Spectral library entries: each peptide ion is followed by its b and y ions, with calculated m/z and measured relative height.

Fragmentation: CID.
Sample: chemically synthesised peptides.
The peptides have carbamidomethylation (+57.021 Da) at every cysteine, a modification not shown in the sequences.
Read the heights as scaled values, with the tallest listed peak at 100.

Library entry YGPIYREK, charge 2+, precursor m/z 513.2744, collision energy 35
221.09 3 b2
318.14 2 b3
403.23 100 y6^2
431.23 1 b4
432.26 46 y3
594.29 1 b5
595.32 33 y4
708.40 8 y5
750.39 2 b6
805.46 10 y6
862.48 5 y7
879.44 5 b7

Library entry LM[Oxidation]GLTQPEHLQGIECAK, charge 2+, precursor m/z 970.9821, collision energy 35
378.18 7 y3
507.22 14 y4
660.34 11 b6
661.33 7 b12^2
677.33 18 y6
755.87 11 y13^2
805.39 14 y7
840.92 21 y15^2
886.43 7 b8
897.93 11 b16^2
914.44 18 y16^2
918.47 21 y8
1023.49 7 b9
1055.53 14 y9
1136.58 11 b10
1264.64 21 b11
1281.63 100 y11
1409.68 7 y12
1434.74 14 b13
1510.73 14 y13
1563.78 7 b14

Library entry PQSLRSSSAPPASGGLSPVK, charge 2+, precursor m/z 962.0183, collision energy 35
313.15 2 b3
343.23 15 y3
430.27 13 y4
540.81 1 y12^2
543.35 2 y5
554.79 1 b11^2
582.34 6 b5
590.31 2 b12^2
600.37 5 y6
633.83 1 b13^2
657.39 14 y7
669.37 4 b6
671.35 1 y15^2
690.85 4 b15^2
744.43 14 y8
747.39 6 b16^2
749.40 1 y16^2
756.40 4 b7
790.90 12 b17^2
805.95 3 y17^2
815.46 6 y9
839.43 4 b18^2
843.43 12 b8
849.46 11 y18^2
888.97 12 b19^2
912.51 13 y10
913.49 10 y19^2
914.47 100 b9
1009.57 86 y11
1011.52 20 b10
1080.60 8 y12
1108.57 2 b11
1167.64 4 y13
1179.61 17 b12
1254.67 3 y14
1266.64 13 b13
1323.67 7 b14
1341.70 9 y15
1380.69 5 b15
1493.77 18 b16
1497.80 1 y16
1580.80 23 b17
1697.92 2 y18
1776.92 1 b19

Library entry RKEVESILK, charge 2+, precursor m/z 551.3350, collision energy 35
260.20 25 y2
285.20 6 b2
321.68 2 b5^2
365.20 2 b6^2
373.28 3 y3
414.25 9 b3
421.74 25 b7^2
460.31 36 y4
473.28 3 y8^2
478.28 6 b8^2
513.31 9 b4
589.36 3 y5
642.36 48 b5
688.42 9 y6
729.39 10 b6
817.47 6 y7
842.47 82 b7
945.56 8 y8
955.56 100 b8

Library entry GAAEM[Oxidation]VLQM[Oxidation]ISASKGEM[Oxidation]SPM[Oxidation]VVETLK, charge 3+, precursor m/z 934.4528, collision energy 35
329.15 4 b4
344.72 2 y6^2
361.24 4 y3
466.76 7 y8^2
476.18 8 b5
490.29 16 y4
510.28 1 y9^2
575.25 16 b6
583.79 2 y10^2
589.36 12 y5
676.83 4 y12^2
688.33 22 b7
725.36 9 b14^2
740.87 22 y13^2
753.87 13 b15^2
784.39 52 y14^2
816.39 14 b8
818.39 24 b16^2
819.91 32 y15^2
835.46 10 y7
863.42 100 y16^2
891.91 37 b17^2
919.97 64 y17^2
963.43 12 b9
983.95 8 b19^2
993.48 49 y18^2
1019.54 26 y9
1057.51 70 y19^2
1076.51 25 b10
1107.00 15 b21^2
1114.05 29 y20^2
1156.54 15 b22^2
1163.54 41 b11
1166.58 22 y10
1221.06 7 b23^2
1234.58 13 b12
1237.11 10 y22^2
1271.58 9 b24^2
1295.62 5 y11
1301.63 8 y23^2
1321.61 13 b13
1328.12 3 b25^2
1352.64 13 y12
1372.66 2 y25^2
1449.71 3 b14
1480.74 2 y13
1506.73 2 b15
1635.77 2 b16

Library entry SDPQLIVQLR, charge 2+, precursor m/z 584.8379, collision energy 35
288.20 4 y2
416.26 11 y3
428.18 2 b4
483.81 100 y8^2
515.33 23 y4
541.26 14 b5
628.41 16 y5
654.35 17 b6
741.50 5 y6
753.41 10 b7
881.47 5 b8
966.61 2 y8
994.56 4 b9

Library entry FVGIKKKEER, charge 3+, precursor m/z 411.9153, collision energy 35
247.14 7 b2
281.15 2 y4^2
304.16 4 y2
345.20 1 y5^2
401.27 3 b7^2
433.20 2 y3
465.79 2 y7^2
494.30 100 y8^2
543.84 10 y9^2
561.30 3 y4
689.39 2 y5

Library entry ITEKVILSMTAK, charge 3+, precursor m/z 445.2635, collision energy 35
147.11 1 y1
215.14 11 b2
269.14 4 y5^2
286.18 2 b5^2
319.20 6 y3
325.68 14 y6^2
342.72 10 b6^2
344.18 1 b3
382.22 3 y7^2
399.26 17 b7^2
431.76 1 y8^2
450.24 3 y4
472.28 14 b4
495.80 5 y9^2
537.27 52 y5
558.82 2 b10^2
560.33 52 y10^2
571.34 40 b5
594.34 2 b11^2
610.85 100 y11^2
650.35 23 y6
684.43 24 b6
763.44 4 y7
797.51 4 b7
862.51 2 y8

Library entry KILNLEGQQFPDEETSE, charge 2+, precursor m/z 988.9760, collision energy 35
355.27 2 b3
465.18 3 y4
582.40 5 b5
594.23 2 y5
692.37 1 b12^2
709.25 2 y6
711.44 14 b6
756.89 1 b13^2
768.46 4 b7
806.31 85 y7
821.41 8 b14^2
871.93 13 b15^2
896.52 18 b8
915.45 15 b16^2
953.37 35 y8
1024.58 37 b9
1081.43 10 y9
1171.65 100 b10
1209.49 2 y10
1266.51 17 y11
1268.70 2 b11
1383.73 7 b12
1395.55 7 y12
1508.64 3 y13
1512.77 9 b13
1622.68 5 y14
1641.81 7 b14
1735.77 3 y15

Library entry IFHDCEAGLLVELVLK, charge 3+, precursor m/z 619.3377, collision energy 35
260.20 8 y2
261.16 2 b2
350.73 2 y6^2
359.27 8 y3
407.28 18 y7^2
437.18 3 b7^2
463.82 3 y8^2
465.69 5 b8^2
472.35 8 y4
492.33 3 y9^2
513.25 6 b4
522.23 54 b9^2
527.85 2 y10^2
578.78 100 b10^2
592.37 3 y11^2
601.39 32 y5
628.31 4 b11^2
673.28 1 b5
692.83 16 b12^2
700.46 69 y6
749.37 18 b13^2
798.91 39 b14^2
802.32 2 b6
813.54 31 y7
855.45 21 b15^2
873.36 4 b7
926.63 1 y8
930.38 7 b8
983.65 3 y9
1043.46 22 b9
1156.55 2 b10

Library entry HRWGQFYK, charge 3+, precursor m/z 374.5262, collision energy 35
147.11 24 y1
155.59 1 y2^2
229.13 5 y3^2
240.63 2 b3^2
269.14 3 b4^2
293.16 4 y4^2
294.17 11 b2
310.18 18 y2
321.67 3 y5^2
333.17 28 b5^2
406.70 100 b6^2
414.71 4 y6^2
457.24 17 y3
480.25 22 b3
488.23 58 b7^2
492.76 36 y7^2
537.27 7 b4
585.30 3 y4
642.32 2 y5
665.33 7 b5
812.40 13 b6
828.40 4 y6

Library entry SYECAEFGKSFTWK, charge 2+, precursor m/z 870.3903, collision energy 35
251.10 3 b2
333.19 16 y2
380.15 8 b3
434.24 16 y3
540.18 7 b4
565.29 4 y9^2
580.24 2 b10^2
581.31 15 y4
600.81 1 y10^2
611.21 9 b5
653.77 2 b11^2
668.34 60 y5
680.82 76 y11^2
704.30 4 b12^2
740.26 15 b6
745.34 60 y12^2
796.44 19 y6
797.34 15 b13^2
826.87 12 y13^2
853.46 100 y7
887.32 10 b7
944.35 8 b8
1000.53 88 y8
1072.44 7 b9
1129.57 54 y9
1159.47 12 b10
1200.60 44 y10
1306.54 11 b11
1360.64 20 y11
1407.59 15 b12
1489.68 8 y12
1593.67 12 b13